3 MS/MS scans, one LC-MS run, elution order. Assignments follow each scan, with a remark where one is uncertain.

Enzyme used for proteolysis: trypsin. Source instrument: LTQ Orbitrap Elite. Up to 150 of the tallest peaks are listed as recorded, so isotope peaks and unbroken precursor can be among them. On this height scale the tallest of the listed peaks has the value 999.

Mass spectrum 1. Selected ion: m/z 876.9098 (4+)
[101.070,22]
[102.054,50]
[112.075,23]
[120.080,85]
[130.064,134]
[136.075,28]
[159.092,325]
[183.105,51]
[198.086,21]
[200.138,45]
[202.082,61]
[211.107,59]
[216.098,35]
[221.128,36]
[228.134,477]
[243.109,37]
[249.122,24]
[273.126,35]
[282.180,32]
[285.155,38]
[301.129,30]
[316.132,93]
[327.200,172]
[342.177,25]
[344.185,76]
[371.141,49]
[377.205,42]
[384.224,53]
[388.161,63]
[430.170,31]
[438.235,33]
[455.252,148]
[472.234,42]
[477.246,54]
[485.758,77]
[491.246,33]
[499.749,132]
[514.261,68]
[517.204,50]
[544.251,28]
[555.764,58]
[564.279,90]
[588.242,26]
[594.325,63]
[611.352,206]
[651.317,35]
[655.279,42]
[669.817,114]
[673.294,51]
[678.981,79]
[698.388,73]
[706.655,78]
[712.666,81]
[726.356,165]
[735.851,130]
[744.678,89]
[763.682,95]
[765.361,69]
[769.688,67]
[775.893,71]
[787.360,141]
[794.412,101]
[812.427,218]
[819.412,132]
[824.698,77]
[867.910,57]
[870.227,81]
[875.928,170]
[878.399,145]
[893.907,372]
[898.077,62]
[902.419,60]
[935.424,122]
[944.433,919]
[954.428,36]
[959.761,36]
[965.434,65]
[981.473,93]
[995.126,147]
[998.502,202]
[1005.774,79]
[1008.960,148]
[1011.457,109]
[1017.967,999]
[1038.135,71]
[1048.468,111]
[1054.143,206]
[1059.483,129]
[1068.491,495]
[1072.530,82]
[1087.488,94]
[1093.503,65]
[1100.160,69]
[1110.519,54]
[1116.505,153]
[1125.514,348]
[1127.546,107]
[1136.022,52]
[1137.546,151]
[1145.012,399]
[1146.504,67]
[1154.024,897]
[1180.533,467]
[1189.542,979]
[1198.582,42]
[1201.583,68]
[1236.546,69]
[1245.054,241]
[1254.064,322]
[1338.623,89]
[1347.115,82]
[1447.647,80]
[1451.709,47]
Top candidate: LNVQK(fo)SNWEAGNTFTC(mmts)SVLHEGLHNHHTEK (0.85)
Explained intensity: 78%; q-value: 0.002
Annotation: 377.205 -> y(3) | 514.261 -> y(4) | 651.317 -> y(5) | 765.361 -> y(6) | 902.419 -> y(7) | 1072.530 -> y(9) | 1201.583 -> y(10) | 1338.623 -> y(11) | 669.817 -> y(11)(2+) | 1451.709 -> y(12) | 726.356 -> y(12)(2+) | 775.893 -> y(13)(2+) | 819.412 -> y(14)(2+) | 893.907 -> y(15)(2+) | 944.433 -> y(16)(2+) | 1017.967 -> y(17)(2+) | 678.981 -> y(17)(3+) | 1068.491 -> y(18)(2+) | 712.666 -> y(18)(3+) | 1125.514 -> y(19)(2+) | 1154.024 -> y(20)(2+) | 769.688 -> y(20)(3+) | 1189.542 -> y(21)(2+) | 1254.064 -> y(22)(2+) | 1347.115 -> y(23)(2+) | 1447.647 -> y(25)(2+) | 965.434 -> y(25)(3+) | 228.134 -> b(2) | 327.200 -> b(3) | 611.352 -> b(5) | 698.388 -> b(6) | 812.427 -> b(7) | 998.502 -> b(8) | 499.749 -> b(8)(2+) | 1127.546 -> b(9) | 564.279 -> b(9)(2+) | 1198.582 -> b(10) | 735.851 -> b(13)(2+) | 249.122 -> y(4)-NH3(2+) | 935.424 -> y(16)-H2O(2+) | 1008.960 -> y(17)-H2O(2+) | 1059.483 -> y(18)-H2O(2+) | 1116.505 -> y(19)-H2O(2+) | 1145.012 -> y(20)-H2O(2+) | 1180.533 -> y(21)-H2O(2+) | 1245.054 -> y(22)-H2O(2+) | 211.107 -> b(2)-NH3 | 438.235 -> b(4)-NH3 | 594.325 -> b(5)-NH3 | 794.412 -> b(7)-H2O | 981.473 -> b(8)-NH3 | 491.246 -> b(8)-NH3(2+) | 1110.519 -> b(9)-NH3 | 555.764 -> b(9)-NH3(2+) | 1236.546 -> b(22)-H2O(2+) | 200.138 -> a(2) | 198.086 -> NT-H2O internal | 202.082 -> SN internal | 216.098 -> NT internal | 243.109 -> AGN internal | 285.155 -> QK(fo) internal | 301.129 -> NW internal | 342.177 -> NVQ internal | 384.224 -> VQK(fo) internal | 388.161 -> SNW internal | 430.170 -> NWE internal | 517.204 -> SNWE internal | 544.251 -> K(fo)SNW internal | 101.070 -> immonium Q | 102.054 -> immonium E | 120.080 -> immonium F | 159.092 -> immonium W

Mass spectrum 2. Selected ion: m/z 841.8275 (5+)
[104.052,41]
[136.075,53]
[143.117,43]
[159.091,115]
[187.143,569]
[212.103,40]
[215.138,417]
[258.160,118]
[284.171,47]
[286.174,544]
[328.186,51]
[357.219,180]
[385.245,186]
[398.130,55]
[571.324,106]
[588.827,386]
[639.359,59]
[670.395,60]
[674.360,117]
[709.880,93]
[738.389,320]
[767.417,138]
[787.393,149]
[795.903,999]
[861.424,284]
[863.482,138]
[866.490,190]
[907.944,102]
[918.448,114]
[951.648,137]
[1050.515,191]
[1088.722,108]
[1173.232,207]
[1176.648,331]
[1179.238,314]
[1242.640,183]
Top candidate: TLAVWVGTLAGGILHHTTYTYNNMN(deam)GAGNPNVVQNIQHK (0.85)
Explained intensity: 81%; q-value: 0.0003
Annotation: 284.171 -> y(2) | 639.359 -> y(5) | 767.417 -> y(6) | 866.490 -> y(7) | 1176.648 -> y(10) | 588.827 -> y(10)(2+) | 674.360 -> y(12)(2+) | 709.880 -> y(13)(2+) | 738.389 -> y(14)(2+) | 795.903 -> y(15)(2+) | 861.424 -> y(16)(2+) | 918.448 -> y(17)(2+) | 1179.238 -> y(33)(3+) | 215.138 -> b(2) | 286.174 -> b(3) | 385.245 -> b(4) | 571.324 -> b(5) | 670.395 -> b(6) | 1242.640 -> b(23)(2+) | 787.393 -> y(15)-NH3(2+) | 187.143 -> a(2) | 212.103 -> NP internal | 104.052 -> immonium M | 136.075 -> immonium Y | 159.091 -> immonium W

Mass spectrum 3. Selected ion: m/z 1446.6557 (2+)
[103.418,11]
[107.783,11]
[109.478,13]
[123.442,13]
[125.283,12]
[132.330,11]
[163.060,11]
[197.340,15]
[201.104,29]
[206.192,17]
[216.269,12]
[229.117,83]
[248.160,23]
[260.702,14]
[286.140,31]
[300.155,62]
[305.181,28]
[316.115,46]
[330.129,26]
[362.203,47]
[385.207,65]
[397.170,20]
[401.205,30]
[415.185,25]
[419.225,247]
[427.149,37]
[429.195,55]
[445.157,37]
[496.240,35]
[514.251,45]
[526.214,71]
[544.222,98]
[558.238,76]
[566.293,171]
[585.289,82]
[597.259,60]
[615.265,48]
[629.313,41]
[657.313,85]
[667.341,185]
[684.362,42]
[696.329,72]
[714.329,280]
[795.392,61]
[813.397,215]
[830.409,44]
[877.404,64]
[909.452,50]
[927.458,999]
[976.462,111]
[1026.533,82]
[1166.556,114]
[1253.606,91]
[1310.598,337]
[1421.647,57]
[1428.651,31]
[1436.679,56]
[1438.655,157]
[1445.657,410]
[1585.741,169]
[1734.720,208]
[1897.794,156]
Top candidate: no confident match